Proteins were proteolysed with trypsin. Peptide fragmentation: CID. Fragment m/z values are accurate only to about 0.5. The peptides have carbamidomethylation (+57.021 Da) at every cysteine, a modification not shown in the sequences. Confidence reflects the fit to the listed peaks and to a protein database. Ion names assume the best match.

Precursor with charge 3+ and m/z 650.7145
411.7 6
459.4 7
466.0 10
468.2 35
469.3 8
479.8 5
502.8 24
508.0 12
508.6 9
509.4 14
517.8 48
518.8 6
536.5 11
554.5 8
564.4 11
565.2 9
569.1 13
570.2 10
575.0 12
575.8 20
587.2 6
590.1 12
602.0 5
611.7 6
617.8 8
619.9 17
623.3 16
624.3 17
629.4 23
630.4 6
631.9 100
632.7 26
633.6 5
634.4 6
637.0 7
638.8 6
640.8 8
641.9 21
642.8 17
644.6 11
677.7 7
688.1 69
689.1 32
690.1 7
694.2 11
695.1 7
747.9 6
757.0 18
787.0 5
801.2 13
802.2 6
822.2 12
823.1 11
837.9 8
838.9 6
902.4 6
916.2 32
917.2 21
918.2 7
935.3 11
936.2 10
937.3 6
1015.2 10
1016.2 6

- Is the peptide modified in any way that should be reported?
  Modifications to report: none.

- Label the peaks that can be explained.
  688.1 = y6, 801.2 = y7 +L, 916.2 = y8 +D, 508.0 = y9++ +V, 747.9 = y14++, 569.1 = b5, 411.7 = b8++ +PGV, 935.3 = b9 +I, 468.2 = b9++, 517.8 = b10++ +V, 631.9 = b12++ +DL, 837.9 = b16++, 644.6 = p-H2O+++, 689.1 = y6 13C, 802.2 = y7 13C, 917.2 = y8 13C

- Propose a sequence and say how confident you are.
  1. KNVNLPGVIVDLPTLTEK 99%

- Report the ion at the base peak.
  The ion b12++ gives the peak at m/z 631.9; it corresponds to the first 12 residues (KNVNLPGVIVDL), charge 2+.

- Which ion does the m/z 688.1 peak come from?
  The peak at m/z 688.1 is assigned to y6, which represents the last 6 residues (PTLTEK), charge 1+.

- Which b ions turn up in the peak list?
  b5, b8, b9, b10, b12 and b16.

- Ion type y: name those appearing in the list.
  y6, y7, y8, y9 and y14.